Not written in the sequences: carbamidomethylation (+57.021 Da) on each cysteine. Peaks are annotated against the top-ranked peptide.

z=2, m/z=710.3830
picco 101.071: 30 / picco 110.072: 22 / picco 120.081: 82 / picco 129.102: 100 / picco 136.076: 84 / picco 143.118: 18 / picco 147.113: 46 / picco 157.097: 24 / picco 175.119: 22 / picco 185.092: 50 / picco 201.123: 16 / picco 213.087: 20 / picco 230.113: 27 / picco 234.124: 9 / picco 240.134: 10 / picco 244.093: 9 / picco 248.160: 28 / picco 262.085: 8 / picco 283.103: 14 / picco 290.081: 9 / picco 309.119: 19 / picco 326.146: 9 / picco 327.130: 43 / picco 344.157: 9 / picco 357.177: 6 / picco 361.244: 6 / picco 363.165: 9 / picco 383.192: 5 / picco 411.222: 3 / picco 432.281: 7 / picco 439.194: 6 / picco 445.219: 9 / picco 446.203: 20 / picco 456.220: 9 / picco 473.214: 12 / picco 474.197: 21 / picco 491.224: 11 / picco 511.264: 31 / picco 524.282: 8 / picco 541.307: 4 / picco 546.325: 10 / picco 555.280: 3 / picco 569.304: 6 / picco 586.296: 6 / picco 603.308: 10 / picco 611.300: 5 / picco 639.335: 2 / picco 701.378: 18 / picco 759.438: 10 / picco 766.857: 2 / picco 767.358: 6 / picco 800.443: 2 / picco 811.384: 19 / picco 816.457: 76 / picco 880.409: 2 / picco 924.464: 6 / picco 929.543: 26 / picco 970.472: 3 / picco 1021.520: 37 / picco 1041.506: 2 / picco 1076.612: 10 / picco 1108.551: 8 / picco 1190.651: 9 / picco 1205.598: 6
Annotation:
mz,ion
147.11,y1+ +K
248.16,y2+ +T
361.24,y3+ +I
432.28,y4+ +A
546.33,y5+ +N
759.44,y8+ +GGV
816.46,y9+ +G
929.54,y10+ +I
1076.61,y11+ +F
1190.65,y12+ +N
230.11,b2+ +QT
344.16,b3+ +N
491.22,b4+ +F
129.10,y1-H2O+
213.09,b2-NH3+
326.15,b3-H2O+
327.13,b3-NH3+
473.21,b4-H2O+
474.20,b4-NH3+
586.30,b5-H2O+
970.47,b10-H2O+
1041.51,b11-H2O+
101.07,a1+
701.38,precursor-H2O++
157.10,int GV
363.17,int TNF
120.08,immonium F
Candidate peptides: {"QTNFIGGGVNAITK": "high"}
PTMs: none
Theoretical neutral mass: 1418.7518 Da
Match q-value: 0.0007
Neutral mass: 1418.751 Da
Stretches of unproven order: Q1-T2, G7-V9

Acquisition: Peptides were produced with trypsin as the protease. Instrument of acquisition: Q Exactive HF.